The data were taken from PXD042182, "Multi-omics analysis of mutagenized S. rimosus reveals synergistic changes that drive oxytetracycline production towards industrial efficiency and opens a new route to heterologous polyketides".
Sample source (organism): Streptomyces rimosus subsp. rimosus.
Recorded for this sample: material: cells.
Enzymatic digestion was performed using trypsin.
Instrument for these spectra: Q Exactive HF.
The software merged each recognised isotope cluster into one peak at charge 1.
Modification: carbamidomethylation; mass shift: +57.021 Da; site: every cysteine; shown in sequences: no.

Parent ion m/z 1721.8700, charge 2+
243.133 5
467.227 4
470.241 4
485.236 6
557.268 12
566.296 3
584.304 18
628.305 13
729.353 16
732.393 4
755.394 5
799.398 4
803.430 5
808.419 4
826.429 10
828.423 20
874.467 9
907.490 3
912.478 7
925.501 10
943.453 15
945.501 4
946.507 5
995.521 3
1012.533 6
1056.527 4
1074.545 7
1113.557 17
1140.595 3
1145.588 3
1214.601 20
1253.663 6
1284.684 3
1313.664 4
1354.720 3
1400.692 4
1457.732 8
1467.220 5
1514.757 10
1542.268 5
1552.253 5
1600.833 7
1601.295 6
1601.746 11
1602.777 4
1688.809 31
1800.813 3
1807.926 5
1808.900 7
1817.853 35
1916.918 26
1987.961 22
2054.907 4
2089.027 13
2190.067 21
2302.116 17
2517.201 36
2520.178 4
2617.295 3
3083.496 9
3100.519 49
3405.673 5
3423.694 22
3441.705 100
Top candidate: LEVPASGTAVSQLTTAVESSGGSVTGLDVTASGHEK (confidence 99%)
Modifications: none | Elemental formula: C144H240N40O57 | Error: +4.2 ppm | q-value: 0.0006 | Species: Streptomyces rimosus | Observed mass: 3441.725 Da | Order not fixed by the main ion series: L1-E2, V3-A5, S6-T8, G33-K36
Fragment matches:
243.133 5 b2
467.227 4 ?
470.241 4 y4
485.236 6 internal PASGTA
557.268 12 y5
566.296 3 ?
584.304 18 ?
628.305 13 y6
729.353 16 y7
732.393 4 ?
755.394 5 b8
799.398 4 ?
803.430 5 ?
808.419 4 b9-H2O
826.429 10 b9
828.423 20 y8
874.467 9 ?
907.490 3 b10-H2O
912.478 7 ?
925.501 10 b10
943.453 15 y9
945.501 4 ?
946.507 5 ?
995.521 3 ?
1012.533 6 b11
1056.527 4 y10
1074.545 7 ?
1113.557 17 y11
1140.595 3 b12
1145.588 3 ?
1214.601 20 y12
1253.663 6 b13
1284.684 3 ?
1313.664 4 y13
1354.720 3 b14
1400.692 4 y14
1457.732 8 y15
1467.220 5 y31 2+
1514.757 10 y16
1542.268 5 y33-H2O 2+
1552.253 5 ?
1600.833 7 ?
1601.295 6 ?
1601.746 11 ?
1602.777 4 ?
1688.809 31 y18
1800.813 3 y19-NH3
1807.926 5 ?
1808.900 7 ?
1817.853 35 y19
1916.918 26 y20
1987.961 22 y21
2054.907 4 ?
2089.027 13 y22
2190.067 21 y23
2302.116 17 ?
2517.201 36 ?
2520.178 4 ?
2617.295 3 y27
3083.496 9 y33-H2O
3100.519 49 ?
3405.673 5 ?
3423.694 22 ?
3441.705 100 ?